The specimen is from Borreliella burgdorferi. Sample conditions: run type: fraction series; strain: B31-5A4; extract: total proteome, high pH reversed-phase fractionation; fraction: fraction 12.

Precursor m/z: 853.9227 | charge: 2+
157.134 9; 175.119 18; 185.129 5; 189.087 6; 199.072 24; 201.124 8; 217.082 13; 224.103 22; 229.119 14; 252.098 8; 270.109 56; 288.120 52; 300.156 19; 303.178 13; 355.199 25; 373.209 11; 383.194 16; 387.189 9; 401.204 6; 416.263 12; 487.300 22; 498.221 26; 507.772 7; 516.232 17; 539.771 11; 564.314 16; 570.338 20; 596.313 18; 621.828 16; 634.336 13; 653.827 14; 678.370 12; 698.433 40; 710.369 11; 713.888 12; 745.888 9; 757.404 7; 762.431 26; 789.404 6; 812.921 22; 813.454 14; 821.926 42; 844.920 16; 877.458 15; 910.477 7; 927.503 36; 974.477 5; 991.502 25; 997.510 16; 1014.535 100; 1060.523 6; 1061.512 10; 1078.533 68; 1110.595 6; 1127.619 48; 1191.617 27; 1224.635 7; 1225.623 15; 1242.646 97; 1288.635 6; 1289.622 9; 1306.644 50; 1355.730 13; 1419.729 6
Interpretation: ESAIDLSNDKM[Oxidation]ALQR
Confidence in the match: confident, 99%
Mods: oxidation on M11; Calculated mass: 1705.8305 Da; Precursor mass error: +0.2 ppm; Bond coverage: 14 of 14; Neutral mass: 1705.831 Da
Annotated peaks: {"175.119": "y1 +R", "303.178": "y2 +Q", "416.263": "y3 +L", "487.300": "y4 +A", "634.336": "y5 +M[Oxidation]", "762.431": "y6 +K", "877.458": "y7 +D", "991.502": "y8 +N", "1078.533": "y9 +S", "539.771": "y9^2", "1191.617": "y10 +L", "596.313": "y10^2", "1306.644": "y11 +D", "653.827": "y11^2", "1419.729": "y12 +I", "710.369": "y12^2", "745.888": "y13^2 +A", "789.404": "y14^2 +S", "217.082": "b2 +ES", "288.120": "b3 +A", "401.204": "b4 +I", "516.232": "b5 +D", "570.338": "y5-CH4SO", "698.433": "y6-CH4SO", "813.454": "y7-CH4SO", "927.503": "y8-CH4SO", "974.477": "y8-NH3", "1014.535": "y9-CH4SO", "1060.523": "y9-H2O", "1061.512": "y9-NH3", "507.772": "y9-CH4SO^2", "1127.619": "y10-CH4SO", "564.314": "y10-CH4SO^2", "1242.646": "y11-CH4SO", "1288.635": "y11-H2O", "1289.622": "y11-NH3", "621.828": "y11-CH4SO^2", "1355.730": "y12-CH4SO", "678.370": "y12-CH4SO^2", "713.888": "y13-CH4SO^2", "757.404": "y14-CH4SO^2", "199.072": "b2-H2O", "270.109": "b3-H2O", "383.194": "b4-H2O", "498.221": "b5-H2O", "189.087": "a2", "373.209": "a4", "821.926": "prec-CH4SO^2", "844.920": "prec-H2O^2", "157.134": "internal AI-CO", "185.129": "internal AI", "201.124": "internal LS", "229.119": "internal ID", "300.156": "internal AID", "387.189": "internal SAID"}